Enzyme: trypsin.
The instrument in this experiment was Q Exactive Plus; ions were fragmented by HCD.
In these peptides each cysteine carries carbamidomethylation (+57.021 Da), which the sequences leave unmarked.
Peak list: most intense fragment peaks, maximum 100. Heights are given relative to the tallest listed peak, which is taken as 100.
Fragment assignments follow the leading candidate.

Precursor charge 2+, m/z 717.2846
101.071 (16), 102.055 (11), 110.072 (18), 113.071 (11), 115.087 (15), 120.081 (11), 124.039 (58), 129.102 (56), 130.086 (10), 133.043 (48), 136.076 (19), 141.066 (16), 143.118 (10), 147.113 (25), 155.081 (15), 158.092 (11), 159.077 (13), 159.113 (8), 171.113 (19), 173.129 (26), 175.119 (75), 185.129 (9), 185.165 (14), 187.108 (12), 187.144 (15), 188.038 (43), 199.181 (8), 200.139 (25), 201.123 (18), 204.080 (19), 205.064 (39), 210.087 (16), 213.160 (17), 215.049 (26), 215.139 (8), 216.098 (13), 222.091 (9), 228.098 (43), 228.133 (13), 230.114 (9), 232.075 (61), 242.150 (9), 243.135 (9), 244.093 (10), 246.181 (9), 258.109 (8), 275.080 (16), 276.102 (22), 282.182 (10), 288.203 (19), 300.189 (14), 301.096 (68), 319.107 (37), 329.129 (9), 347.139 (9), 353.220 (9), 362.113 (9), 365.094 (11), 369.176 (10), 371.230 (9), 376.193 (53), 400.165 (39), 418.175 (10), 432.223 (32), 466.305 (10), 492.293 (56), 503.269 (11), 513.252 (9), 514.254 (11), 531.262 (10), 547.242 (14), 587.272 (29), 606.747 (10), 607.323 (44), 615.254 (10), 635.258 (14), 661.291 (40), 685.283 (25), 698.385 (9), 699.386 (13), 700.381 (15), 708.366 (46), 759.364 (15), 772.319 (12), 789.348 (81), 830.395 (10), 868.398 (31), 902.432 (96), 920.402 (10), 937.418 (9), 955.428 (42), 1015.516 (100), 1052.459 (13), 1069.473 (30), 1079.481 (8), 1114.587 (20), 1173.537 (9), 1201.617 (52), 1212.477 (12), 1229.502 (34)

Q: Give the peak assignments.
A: 175.119 [y_1] | 288.203 [y_2] | 492.293 [y_4] | 607.323 [y_5] | 708.366 [y_6] | 868.398 [y_7] | 955.428 [y_8] | 1069.473 [y_9] | 1229.502 [y_10] | 615.254 [y_10(2+)] | 205.064 [b_2] | 365.094 [b_3] | 158.092 [y_1-NH3] | 937.418 [y_8-H2O] | 1212.477 [y_10-NH3] | 606.747 [y_10-NH3(2+)] | 141.066 [b_2-CH4SO] | 301.096 [b_3-CH4SO] | 685.283 [prec-CH4SO(2+)] | 362.113 [CNS internal] | 120.081 [Imm-F] | 133.043 [Imm-C(cam)]

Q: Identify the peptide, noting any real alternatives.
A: GM[Oxidation]CNSCTN[Deamidated]GFLR
Estimated confidence: 0.99